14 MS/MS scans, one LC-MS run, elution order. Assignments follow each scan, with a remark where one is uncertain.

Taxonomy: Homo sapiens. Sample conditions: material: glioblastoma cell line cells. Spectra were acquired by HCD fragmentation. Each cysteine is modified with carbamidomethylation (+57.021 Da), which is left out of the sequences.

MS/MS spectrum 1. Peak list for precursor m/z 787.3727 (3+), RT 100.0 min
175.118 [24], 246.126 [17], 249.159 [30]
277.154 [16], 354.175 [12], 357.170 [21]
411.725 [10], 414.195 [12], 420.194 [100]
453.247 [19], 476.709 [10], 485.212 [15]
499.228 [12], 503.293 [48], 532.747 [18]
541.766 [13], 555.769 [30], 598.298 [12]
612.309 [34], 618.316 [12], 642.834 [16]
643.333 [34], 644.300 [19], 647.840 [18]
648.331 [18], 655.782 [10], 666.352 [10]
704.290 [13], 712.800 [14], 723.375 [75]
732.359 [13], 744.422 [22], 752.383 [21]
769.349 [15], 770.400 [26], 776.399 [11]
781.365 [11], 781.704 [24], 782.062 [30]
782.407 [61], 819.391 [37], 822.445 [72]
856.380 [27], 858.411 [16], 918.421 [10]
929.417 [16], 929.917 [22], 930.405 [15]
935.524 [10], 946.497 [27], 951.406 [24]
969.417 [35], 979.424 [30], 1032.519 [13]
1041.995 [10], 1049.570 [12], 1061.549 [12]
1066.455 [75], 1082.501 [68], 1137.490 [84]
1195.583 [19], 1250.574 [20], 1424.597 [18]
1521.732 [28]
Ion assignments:
503.293: y4
666.352: y5
723.375: y6
822.445: y7
411.725: y7^2+
935.524: y8
1049.570: y9
752.383: y13^2+
858.411: y15^2+
1041.995: y18^2+
277.154: b2
644.300: b5
856.380: b7
655.782: b11^2+
1424.597: b12
712.800: b12^2+
769.349: b13^2+
918.421: y16-NH3^2+
704.290: b12-NH3^2+
249.159: a2
781.365: prec-NH3^3+
781.704: prec-NH3^3+ isotope
ID: YLTEHPDPNNENIVGYNNKK as its M+1 isotope
Confidence: 90%

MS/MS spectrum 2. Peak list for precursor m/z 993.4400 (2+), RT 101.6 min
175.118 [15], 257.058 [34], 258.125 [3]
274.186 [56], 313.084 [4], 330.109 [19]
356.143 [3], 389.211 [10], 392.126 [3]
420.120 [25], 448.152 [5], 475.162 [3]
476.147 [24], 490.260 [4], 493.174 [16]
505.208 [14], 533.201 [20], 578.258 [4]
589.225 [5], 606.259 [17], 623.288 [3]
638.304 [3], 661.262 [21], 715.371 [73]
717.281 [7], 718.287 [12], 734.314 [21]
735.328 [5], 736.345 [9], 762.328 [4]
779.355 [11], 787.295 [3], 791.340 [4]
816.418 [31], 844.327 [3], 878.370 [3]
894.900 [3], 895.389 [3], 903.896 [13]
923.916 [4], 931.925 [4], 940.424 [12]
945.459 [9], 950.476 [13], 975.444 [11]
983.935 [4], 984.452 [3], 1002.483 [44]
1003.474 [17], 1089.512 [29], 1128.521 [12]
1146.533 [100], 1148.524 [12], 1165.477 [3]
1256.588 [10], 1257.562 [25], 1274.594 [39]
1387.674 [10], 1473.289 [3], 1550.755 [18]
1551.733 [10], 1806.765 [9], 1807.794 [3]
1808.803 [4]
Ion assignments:
175.118: y1
274.186: y2
389.211: y3
490.260: y4
715.371: y6
816.418: y7
945.459: y8
1002.483: y9
1089.512: y10
1146.533: y11
1274.594: y12
1387.674: y13
1128.521: y11-H2O
1256.588: y12-H2O
1257.562: y12-NH3
ID: (ac)-MM(ox)DYLQGSGETPQTDVR
Confidence: 55%
Other possibilities: (ac)-M(ox)MDYLQGSGETPQTDVR, probability 35%

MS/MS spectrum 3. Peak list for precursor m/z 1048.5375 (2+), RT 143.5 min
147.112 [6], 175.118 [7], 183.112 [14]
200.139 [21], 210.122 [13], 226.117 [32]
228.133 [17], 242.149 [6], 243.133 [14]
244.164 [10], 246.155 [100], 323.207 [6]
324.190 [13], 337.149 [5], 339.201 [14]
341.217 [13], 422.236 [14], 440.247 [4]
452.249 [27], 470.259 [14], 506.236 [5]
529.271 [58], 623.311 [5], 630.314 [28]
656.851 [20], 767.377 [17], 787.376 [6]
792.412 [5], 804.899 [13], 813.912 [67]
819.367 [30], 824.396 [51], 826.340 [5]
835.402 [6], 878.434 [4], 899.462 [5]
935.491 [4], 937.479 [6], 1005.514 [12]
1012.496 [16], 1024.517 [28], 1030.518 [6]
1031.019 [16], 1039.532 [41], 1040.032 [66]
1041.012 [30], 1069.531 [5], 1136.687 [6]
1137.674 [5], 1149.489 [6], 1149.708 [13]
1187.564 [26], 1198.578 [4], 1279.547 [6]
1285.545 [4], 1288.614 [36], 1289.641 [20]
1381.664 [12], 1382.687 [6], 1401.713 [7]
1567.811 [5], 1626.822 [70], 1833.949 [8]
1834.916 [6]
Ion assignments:
175.118: y1
246.155: y2
529.271: y5
630.314: y6
767.377: y7
824.396: y8
937.479: y9
1024.517: y10
1187.564: y11
1288.614: y12
1401.713: y13
1626.822: y15
813.912: y15^2+
878.434: y16^2+
228.133: b2
341.217: b3
470.259: b4
1567.811: b14
804.899: y15-H2O^2+
210.122: b2-H2O
323.207: b3-H2O
324.190: b3-NH3
452.249: b4-H2O
200.139: a2
1039.532: prec-H2O^2+
1040.032: prec-NH3^2+
226.117: int(PQ)
242.149: int(QL)
243.133: int(LE)
339.201: int(PQL)
440.247: int(PQLT)
ID: QVLEPQLTYSIGHTPADAR
Confidence: 99%

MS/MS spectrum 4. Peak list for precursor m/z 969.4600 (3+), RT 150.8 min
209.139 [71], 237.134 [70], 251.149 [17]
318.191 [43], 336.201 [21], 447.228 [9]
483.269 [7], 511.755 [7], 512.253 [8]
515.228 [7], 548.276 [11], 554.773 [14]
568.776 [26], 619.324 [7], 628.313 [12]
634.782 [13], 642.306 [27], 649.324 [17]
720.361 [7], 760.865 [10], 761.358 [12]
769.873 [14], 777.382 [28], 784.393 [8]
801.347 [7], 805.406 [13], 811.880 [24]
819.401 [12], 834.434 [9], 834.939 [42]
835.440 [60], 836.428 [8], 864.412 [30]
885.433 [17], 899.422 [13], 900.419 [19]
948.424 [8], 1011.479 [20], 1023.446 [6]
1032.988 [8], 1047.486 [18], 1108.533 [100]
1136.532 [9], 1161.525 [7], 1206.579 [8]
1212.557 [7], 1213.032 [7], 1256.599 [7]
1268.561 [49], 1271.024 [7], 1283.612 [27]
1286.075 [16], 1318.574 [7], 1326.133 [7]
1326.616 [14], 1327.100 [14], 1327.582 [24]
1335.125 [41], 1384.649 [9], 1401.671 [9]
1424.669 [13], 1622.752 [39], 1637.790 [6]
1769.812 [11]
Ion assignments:
447.228: y5
548.276: y6
649.324: y7
720.361: y8
777.382: y9
864.412: y10
1011.479: y11
1108.533: y12
554.773: y12^2+
1268.561: y13
634.782: y13^2+
1622.752: y17
811.880: y17^2+
1769.812: y18
1161.525: y23^2+
1335.125: y26^2+
1384.649: y27^2+
237.134: b2
336.201: b3
483.269: b4
784.393: b7
885.433: b8
511.755: b9^2+
1136.532: b10
568.776: b10^2+
1283.612: b11
642.306: b11^2+
769.873: b14^2+
1637.790: b15
819.401: b15^2+
899.422: b16^2+
1326.616: y26-NH3^2+
318.191: b3-H2O
760.865: b14-H2O^2+
761.358: b14-NH3^2+
209.139: a2
515.228: int(PTGVC)
512.253: b9^2+ isotope
ID: HVVFTAETHNFPTGVCPFSGATTGTGGR as its M+1 isotope
Confidence: 90%

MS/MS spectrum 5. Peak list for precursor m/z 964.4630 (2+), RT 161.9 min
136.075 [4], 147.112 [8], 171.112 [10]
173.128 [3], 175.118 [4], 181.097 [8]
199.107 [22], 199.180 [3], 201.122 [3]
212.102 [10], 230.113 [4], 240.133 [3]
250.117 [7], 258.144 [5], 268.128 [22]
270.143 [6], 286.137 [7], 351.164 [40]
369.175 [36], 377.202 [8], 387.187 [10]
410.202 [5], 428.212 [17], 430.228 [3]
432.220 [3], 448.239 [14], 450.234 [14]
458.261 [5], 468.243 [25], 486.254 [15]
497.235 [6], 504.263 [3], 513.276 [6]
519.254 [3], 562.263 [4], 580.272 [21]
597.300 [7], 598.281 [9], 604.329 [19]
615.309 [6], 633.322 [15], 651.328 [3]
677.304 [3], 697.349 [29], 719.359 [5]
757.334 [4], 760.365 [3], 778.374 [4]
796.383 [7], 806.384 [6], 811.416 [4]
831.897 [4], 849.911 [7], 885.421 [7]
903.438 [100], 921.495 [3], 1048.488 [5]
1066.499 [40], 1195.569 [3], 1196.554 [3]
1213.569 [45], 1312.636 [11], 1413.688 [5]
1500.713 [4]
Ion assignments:
147.112: y1
377.202: y3
448.239: y4
604.329: y6
719.359: y7
806.384: y8
903.438: y9
1066.499: y10
1213.569: y11
1312.636: y12
1413.688: y13
1500.713: y14
849.911: y16^2+
230.113: b2
428.212: b4
258.144: y2-H2O
430.228: y4-H2O
885.421: y9-H2O
1048.488: y10-H2O
1195.569: y11-H2O
1196.554: y11-NH3
212.102: b2-H2O
410.202: b4-H2O
497.235: b5-H2O
598.281: b6-H2O
697.349: b7-H2O
171.112: int(VA)
173.128: int(TV-CO)
181.097: int(PT-H2O)
199.107: int(PT)
201.122: int(TV)
268.128: int(PTS-H2O)
286.137: int(PTS)
387.187: int(PTST)
486.254: int(PTSTV)
633.322: int(PTSTVF)
136.075: imm(Y)
ID: (carb)-SVPTSTVFYPSDGVATEK
Confidence: 99%

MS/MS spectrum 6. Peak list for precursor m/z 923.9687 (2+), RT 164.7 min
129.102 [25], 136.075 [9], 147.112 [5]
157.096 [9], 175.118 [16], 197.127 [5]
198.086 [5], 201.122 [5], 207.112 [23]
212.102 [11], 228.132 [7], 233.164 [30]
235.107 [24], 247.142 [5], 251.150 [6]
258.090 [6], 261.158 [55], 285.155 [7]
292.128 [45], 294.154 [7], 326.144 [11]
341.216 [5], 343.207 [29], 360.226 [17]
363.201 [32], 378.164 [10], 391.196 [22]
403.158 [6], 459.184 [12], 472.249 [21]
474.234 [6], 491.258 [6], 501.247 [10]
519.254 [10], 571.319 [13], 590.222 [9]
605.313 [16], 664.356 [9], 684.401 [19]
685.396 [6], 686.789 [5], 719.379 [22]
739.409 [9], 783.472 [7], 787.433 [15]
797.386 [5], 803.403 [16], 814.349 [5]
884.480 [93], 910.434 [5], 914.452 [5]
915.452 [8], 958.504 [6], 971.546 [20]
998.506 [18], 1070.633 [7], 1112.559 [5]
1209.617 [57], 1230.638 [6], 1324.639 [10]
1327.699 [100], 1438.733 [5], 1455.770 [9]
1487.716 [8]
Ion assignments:
175.118: y1
343.207: y3
472.249: y4
571.319: y5
684.401: y6
783.472: y7
971.546: y9
1230.638: y11
1327.699: y12
664.356: y12^2+
235.107: b2
292.128: b3
391.196: b4
519.254: b5
1438.733: y13-NH3
719.379: y13-H2O^2+
501.247: b5-H2O
207.112: a2
363.201: a4
491.258: a5
129.102: int(GV-CO)
157.096: int(GV)
201.122: int(TV)
228.132: int(VQ)
258.090: int(PC)
285.155: int(GVQ)
ID: SFGVQPCVSTVLVEPAR as its M+1 isotope
Confidence: 80%
Other possibilities: SFGVQ(deam)PCVSTVLVEPAR, probability 10%

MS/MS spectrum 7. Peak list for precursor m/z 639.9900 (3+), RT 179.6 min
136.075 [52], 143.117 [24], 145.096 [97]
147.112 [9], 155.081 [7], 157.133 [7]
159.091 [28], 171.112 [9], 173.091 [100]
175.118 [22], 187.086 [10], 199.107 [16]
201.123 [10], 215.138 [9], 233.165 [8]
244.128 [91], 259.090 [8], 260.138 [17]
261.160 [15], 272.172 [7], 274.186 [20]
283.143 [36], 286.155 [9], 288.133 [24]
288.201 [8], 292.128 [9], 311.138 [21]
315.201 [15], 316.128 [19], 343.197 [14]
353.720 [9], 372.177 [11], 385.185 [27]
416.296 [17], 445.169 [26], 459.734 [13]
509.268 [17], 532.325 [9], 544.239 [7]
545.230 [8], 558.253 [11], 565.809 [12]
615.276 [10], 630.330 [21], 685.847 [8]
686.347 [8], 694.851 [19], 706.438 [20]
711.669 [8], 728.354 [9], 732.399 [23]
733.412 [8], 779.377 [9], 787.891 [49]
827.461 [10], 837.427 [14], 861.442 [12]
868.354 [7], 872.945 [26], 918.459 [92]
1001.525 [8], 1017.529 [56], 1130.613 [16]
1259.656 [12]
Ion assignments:
175.118: y1
288.201: y2
416.296: y3
732.399: y6
861.442: y7
918.459: y8
459.734: y8^2+
1017.529: y9
509.268: y9^2+
1130.613: y10
565.809: y10^2+
1259.656: y11
630.330: y11^2+
694.851: y12^2+
787.891: y13^2+
837.427: y14^2+
872.945: y15^2+
173.091: b2
244.128: b3
343.197: b4
685.847: y12-H2O^2+
779.377: y13-NH3^2+
155.081: b2-H2O
145.096: a2
315.201: a4
143.117: int(AV-CO)
171.112: int(AV)
259.090: int(EE)
286.155: int(VW)
288.133: int(WE-CO)
316.128: int(WE)
372.177: int(EEI)
445.169: int(WEE)
544.239: int(VWEE)
558.253: int(WEEI)
159.091: imm(W)
686.347: y12-H2O^2+ isotope
ID: TAAVWEEIVGESNDKLR as its M+1 isotope
Confidence: 90%

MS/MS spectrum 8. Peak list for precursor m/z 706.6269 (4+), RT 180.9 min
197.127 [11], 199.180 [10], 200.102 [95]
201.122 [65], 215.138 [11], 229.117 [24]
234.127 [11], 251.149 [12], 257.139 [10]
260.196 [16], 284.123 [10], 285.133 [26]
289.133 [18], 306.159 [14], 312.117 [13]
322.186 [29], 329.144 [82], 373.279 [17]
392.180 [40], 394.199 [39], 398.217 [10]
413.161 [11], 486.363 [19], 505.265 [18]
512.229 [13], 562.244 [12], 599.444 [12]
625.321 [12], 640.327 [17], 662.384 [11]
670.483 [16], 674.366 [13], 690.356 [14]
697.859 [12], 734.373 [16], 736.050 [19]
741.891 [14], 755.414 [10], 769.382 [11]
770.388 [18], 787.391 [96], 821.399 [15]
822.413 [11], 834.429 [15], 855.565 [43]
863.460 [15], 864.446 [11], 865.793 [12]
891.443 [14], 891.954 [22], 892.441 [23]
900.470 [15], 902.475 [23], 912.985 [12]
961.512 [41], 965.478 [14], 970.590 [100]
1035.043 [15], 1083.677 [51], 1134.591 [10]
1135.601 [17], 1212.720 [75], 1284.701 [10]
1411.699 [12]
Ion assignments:
562.244: y5
787.391: y7
394.199: y7^2+
900.470: y8
1411.699: y13
863.460: y16^2+
961.512: y18^2+
1035.043: y19^2+
690.356: y19^3+
736.050: y20^3+
865.793: y23^3+
229.117: b2
392.180: b3
505.265: b4
755.414: b6
902.475: b7
1284.701: b11
912.985: b16^2+
769.382: y7-H2O
201.122: a2
284.123: int(PGE)
398.217: int(IHF)
625.321: int(PGEEVI)
ID: DLYLIHFPVSVKPGEEVIPKDENGK
Confidence: 99%

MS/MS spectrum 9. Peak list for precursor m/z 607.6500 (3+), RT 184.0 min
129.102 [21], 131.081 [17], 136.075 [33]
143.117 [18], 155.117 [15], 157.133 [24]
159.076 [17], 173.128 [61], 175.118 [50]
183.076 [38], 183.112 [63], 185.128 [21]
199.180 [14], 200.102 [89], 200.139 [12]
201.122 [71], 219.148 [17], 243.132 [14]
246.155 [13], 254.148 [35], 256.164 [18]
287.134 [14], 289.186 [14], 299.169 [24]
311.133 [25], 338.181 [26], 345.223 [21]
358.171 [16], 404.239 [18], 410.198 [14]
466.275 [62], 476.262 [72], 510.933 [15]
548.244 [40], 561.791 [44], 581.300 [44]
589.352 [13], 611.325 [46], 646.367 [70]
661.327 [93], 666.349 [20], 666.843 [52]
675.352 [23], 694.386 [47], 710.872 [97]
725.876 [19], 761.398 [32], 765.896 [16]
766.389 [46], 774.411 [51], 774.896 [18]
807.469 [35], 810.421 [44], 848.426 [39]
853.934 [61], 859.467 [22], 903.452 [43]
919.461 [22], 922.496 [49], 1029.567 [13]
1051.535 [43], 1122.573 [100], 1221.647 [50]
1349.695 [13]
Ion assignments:
175.118: y1
338.181: y2
466.275: y3
581.300: y4
694.386: y5
807.469: y6
404.239: y6^2+
922.496: y7
1051.535: y8
1122.573: y9
561.791: y9^2+
1221.647: y10
611.325: y10^2+
1349.695: y11
675.352: y11^2+
710.872: y12^2+
774.896: y13^2+
810.421: y14^2+
853.934: y15^2+
201.122: b2
666.349: y11-H2O^2+
666.843: y11-NH3^2+
765.896: y13-H2O^2+
766.389: y13-NH3^2+
183.112: b2-H2O
254.148: b3-H2O
173.128: a2
131.081: int(SA-CO)
159.076: int(SA)
200.102: int(AQ)
287.134: int(SAQ)
299.169: int(AQV)
358.171: int(SAQA)
136.075: imm(Y)
ID: LSAQAQVAEDILDKYR as its M+1 isotope
Confidence: 90%

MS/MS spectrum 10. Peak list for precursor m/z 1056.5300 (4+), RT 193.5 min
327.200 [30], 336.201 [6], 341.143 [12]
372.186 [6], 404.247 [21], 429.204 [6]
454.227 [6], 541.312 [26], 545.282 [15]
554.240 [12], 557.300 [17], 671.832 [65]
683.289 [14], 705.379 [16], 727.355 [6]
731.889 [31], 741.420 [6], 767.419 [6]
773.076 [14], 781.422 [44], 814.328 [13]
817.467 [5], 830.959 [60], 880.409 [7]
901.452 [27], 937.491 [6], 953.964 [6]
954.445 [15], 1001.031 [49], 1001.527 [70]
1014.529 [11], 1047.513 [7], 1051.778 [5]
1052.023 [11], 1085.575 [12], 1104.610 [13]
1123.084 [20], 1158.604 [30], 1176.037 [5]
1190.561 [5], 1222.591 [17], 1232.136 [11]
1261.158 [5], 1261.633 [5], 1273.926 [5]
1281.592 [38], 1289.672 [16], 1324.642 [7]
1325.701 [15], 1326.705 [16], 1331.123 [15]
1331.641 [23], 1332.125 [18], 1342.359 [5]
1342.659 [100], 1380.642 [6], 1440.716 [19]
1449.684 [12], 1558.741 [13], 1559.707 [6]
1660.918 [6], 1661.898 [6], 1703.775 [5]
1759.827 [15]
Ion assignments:
404.247: y4
541.312: y5
741.420: y7
901.452: y8
1014.529: y9
1085.575: y10
1342.659: y12
671.832: y12^2+
1558.741: y14
1759.827: y17
880.409: y17^2+
1281.592: y24^2+
1331.123: y25^2+
1380.642: y26^2+
1222.591: y34^3+
372.186: b4
429.204: b5
557.300: b6
1325.701: b13
731.889: b14^2+
781.422: b15^2+
1660.918: b16
830.959: b16^2+
1001.031: b19^2+
705.379: b20^3+
1123.084: b21^2+
1158.604: b22^2+
1232.136: b23^2+
1440.716: b28^2+
1324.642: y12-H2O
727.355: y13-H2O^2+
1051.778: prec-H2O^4+
1052.023: prec-NH3^4+
336.201: int(VHV)
341.143: int(PDQ)
454.227: int(PDQL)
1001.527: b19^2+ isotope
1326.705: b13 isotope
ID: AQATGKPPQYIAVHVVPDQLMAFGGSSEPCALCSLHSIGK as its M+1 isotope
Confidence: 90%

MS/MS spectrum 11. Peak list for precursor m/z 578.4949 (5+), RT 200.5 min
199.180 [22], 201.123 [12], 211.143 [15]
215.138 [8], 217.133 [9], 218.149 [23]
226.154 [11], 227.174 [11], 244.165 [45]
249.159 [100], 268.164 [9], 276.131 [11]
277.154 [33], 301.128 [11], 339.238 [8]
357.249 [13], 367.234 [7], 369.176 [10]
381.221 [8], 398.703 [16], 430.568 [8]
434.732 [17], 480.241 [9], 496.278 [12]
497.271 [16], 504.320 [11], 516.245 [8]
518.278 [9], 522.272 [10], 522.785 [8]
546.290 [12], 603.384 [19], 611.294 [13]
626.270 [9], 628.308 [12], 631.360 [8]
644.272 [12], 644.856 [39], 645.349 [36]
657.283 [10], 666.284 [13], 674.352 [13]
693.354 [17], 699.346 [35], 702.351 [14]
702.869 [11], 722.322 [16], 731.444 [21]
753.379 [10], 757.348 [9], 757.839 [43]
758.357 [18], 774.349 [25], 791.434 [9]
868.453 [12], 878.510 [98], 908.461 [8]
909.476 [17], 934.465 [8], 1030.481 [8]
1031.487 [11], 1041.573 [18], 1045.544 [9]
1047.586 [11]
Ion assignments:
244.165: y2
381.221: y3
518.278: y4
631.360: y5
522.785: y8^2+
644.856: y10^2+
702.351: y11^2+
628.308: b6
699.346: b7
398.703: b8^2+
909.476: b9
226.154: y2-H2O
693.354: y11-H2O^2+
611.294: b6-NH3
369.176: int(PEAA)
ID: AMKPEAAPLLGDYQDPFWNLLHHPK
Confidence: 90%

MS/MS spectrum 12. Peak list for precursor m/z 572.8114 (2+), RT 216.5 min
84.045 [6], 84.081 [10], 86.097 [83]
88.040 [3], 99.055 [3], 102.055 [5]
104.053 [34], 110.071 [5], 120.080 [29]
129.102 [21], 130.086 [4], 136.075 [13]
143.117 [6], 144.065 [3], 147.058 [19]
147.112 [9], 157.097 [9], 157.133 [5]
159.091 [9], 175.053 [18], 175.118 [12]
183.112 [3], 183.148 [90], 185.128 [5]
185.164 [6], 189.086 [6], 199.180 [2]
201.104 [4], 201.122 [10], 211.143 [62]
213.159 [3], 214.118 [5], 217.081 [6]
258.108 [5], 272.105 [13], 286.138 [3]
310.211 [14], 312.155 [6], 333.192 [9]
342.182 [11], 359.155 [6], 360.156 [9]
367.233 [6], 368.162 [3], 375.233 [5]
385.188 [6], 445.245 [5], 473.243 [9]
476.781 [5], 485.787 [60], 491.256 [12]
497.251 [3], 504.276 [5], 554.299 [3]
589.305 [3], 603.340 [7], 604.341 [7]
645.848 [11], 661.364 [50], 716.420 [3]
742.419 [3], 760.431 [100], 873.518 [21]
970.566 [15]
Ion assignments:
147.112: y1
333.192: y2
491.256: y4
604.341: y5
661.364: y6
760.431: y7
873.518: y8
970.566: y9
485.787: y9^2+
175.053: b1
272.105: b2
385.188: b3
129.102: y1-H2O
130.086: y1-NH3
473.243: y4-H2O
742.419: y7-H2O
476.781: y9-H2O^2+
147.058: a1
157.097: int(VG)
183.148: int(PI-CO)
185.164: int(IV-CO)
211.143: int(PI)
213.159: int(IV)
310.211: int(PIV)
367.233: int(PIVG)
84.081: imm(K-NH3)
86.097: imm(L/I)
104.053: imm(M)
159.091: imm(W)
ID: (carb)-MPIVGLGTWK
Confidence: 99%

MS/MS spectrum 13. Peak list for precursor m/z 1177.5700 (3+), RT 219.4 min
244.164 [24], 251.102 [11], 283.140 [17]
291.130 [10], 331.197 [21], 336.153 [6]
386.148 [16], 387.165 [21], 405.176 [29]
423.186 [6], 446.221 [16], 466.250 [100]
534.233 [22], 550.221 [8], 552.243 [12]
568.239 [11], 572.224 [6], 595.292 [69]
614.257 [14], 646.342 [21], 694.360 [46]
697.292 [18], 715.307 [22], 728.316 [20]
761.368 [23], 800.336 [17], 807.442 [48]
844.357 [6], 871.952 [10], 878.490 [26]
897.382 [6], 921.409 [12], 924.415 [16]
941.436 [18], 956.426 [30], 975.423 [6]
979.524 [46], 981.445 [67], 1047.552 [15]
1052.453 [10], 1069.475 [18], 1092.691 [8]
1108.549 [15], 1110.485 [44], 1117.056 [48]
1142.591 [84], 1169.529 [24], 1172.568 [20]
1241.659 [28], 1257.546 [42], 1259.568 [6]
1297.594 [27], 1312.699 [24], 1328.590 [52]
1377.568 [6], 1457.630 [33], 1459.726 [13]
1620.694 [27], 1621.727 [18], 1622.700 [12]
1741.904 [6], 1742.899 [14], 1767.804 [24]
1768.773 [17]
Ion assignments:
466.250: y4
595.292: y5
694.360: y6
807.442: y7
979.524: y9
1142.591: y10
1241.659: y11
1312.699: y12
1741.904: y16
1117.056: y21^2+
614.257: b5
800.336: b6
956.426: b8
1169.529: b10
1297.594: b11
1172.568: y22-NH3^2+
1052.453: b9-H2O
251.102: int(YS)
283.140: int(PAN)
386.148: int(PQC)
405.176: int(PYSG)
572.224: int(PQCW)
728.316: int(PQCWGV)
1742.899: y16 isotope
ID: LDPQCWGVNVQPYSGSPANFAVYTALVEPHGR as its M+1 isotope
Confidence: 90%
Likely also present: TAYSYFYEAFEGYDSIDSPK, charge 2, m/z 1177.01; its peaks: y2 244.164, y3 331.197, b3 336.153, b4 423.186, y4 446.221, y6 646.342, y7 761.368, y9 981.445, y10 1110.485, y12 1328.590, y13 1457.630, y14 1620.694

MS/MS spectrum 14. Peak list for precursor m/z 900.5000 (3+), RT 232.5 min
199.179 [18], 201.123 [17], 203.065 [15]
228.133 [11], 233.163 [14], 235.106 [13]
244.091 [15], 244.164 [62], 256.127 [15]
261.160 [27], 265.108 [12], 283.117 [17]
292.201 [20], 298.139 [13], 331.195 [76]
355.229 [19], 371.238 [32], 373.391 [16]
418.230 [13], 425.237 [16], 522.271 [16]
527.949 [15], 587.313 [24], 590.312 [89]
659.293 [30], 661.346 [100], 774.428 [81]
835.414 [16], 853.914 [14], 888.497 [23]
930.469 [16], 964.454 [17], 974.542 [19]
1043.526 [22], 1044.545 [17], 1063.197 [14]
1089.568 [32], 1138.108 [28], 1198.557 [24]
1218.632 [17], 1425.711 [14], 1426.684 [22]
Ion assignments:
244.164: y2
331.195: y3
418.230: y4
590.312: y6
661.346: y7
774.428: y8
974.542: y10
1089.568: y11
203.065: b2
659.293: b6
1043.526: b10
201.123: int(LS)
228.133: int(NI)
244.091: int(DQ)
355.229: int(LLQ)
ID: SDQTNILSALLVLLQDSLLATASSPK as its M+1 isotope
Confidence: 90%